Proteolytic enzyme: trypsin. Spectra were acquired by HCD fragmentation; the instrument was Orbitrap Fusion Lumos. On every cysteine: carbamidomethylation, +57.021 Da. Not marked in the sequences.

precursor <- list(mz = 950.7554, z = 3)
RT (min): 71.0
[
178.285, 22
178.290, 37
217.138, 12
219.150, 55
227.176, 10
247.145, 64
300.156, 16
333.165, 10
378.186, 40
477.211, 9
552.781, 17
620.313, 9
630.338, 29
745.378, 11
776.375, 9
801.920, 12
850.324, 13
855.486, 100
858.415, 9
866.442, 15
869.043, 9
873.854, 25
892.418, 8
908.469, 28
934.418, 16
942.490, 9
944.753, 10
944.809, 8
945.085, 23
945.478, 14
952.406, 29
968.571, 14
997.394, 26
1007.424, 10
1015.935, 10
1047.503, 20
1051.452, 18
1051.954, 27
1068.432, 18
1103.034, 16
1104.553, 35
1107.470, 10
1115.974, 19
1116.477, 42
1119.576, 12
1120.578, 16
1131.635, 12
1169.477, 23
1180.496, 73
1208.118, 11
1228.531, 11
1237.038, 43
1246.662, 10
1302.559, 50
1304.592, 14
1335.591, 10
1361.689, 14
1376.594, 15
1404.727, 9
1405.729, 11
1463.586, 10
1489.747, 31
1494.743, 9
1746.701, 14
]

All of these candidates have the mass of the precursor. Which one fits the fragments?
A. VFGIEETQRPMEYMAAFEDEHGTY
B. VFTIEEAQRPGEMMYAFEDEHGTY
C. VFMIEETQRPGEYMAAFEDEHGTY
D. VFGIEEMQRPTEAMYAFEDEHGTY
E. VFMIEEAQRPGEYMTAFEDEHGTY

Answer: E

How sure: 99%
Labelled peaks:
| m/z | ion |
|---|---|
| 1180.496 | y(20) 2+ |
| 247.145 | b(2) |
| 219.150 | a(2) |
| 1302.559 | y(22) 2+ |
| 1237.038 | y(21) 2+ |
| 1116.477 | y(19) 2+ isotope |
| 378.186 | b(3) |
| 1104.553 | b(9) |
| 1051.954 | y(18) 2+ isotope |
| 997.394 | y(8) |
| 873.854 | y(15) 2+ |
| 1169.477 | y(10) |
| 945.085 | precursor-NH3 3+ |
| 1115.974 | y(19) 2+ |
| 1068.432 | y(9) |
| 1051.452 | y(18) 2+ |
| 552.781 | b(9) 2+ |
| 1746.701 | y(15) |
| 850.324 | y(7) |
| 1228.531 | y(21)-NH3 2+ |
| 1463.586 | y(12) |
| 1015.935 | y(17) 2+ |
| 944.753 | precursor-H2O 3+ |
| 1107.470 | y(19)-NH3 2+ |
| 1007.424 | y(17)-NH3 2+ |
| 620.313 | b(5) |
| 477.211 | y(4) |